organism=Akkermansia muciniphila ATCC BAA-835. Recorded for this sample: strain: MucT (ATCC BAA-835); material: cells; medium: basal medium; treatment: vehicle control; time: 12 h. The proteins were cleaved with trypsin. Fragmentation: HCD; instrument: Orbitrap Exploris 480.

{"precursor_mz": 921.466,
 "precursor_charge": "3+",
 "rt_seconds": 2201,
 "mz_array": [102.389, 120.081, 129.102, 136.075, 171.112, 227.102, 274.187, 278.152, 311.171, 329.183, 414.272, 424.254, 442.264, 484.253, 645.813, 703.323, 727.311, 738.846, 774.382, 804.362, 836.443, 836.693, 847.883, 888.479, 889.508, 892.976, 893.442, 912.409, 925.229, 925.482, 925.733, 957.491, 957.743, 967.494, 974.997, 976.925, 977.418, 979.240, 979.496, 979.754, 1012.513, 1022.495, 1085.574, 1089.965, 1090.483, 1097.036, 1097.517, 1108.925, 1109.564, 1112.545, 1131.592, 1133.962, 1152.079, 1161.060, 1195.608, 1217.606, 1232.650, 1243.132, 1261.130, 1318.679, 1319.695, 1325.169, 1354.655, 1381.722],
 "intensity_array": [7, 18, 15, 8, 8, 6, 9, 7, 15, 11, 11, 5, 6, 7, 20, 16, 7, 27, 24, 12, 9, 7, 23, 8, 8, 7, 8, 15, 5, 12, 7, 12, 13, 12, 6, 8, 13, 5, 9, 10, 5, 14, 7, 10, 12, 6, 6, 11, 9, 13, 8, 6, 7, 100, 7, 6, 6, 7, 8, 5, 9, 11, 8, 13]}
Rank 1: IGASLPPSMEDRVVDIDLRGTFDMK
ID confidence: 90%
Runners-up: none
Modifications: none
Molecular formula: C119H196N32O39S2
Cleavages seen: 9 of 24
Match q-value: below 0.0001
Taxon: Akkermansia muciniphila
Order not fixed by the main ion series: P7-D15, I16-D17, L18-D23, M24-K25
Peak assignments:
1161.060,y20 2+
120.081,Imm-F
311.171,b4-H2O
129.102,y1-H2O
1112.545,y19 2+
967.494,y8
329.183,b4
1325.169,y24 2+
414.272,a5
836.443,b9-H2O
171.112,b2
1261.130,y22 2+
278.152,y2
1243.132,b23 2+
1195.608,y10
484.253,y8 2+
1217.606,y21 2+
442.264,b5
424.254,b5-H2O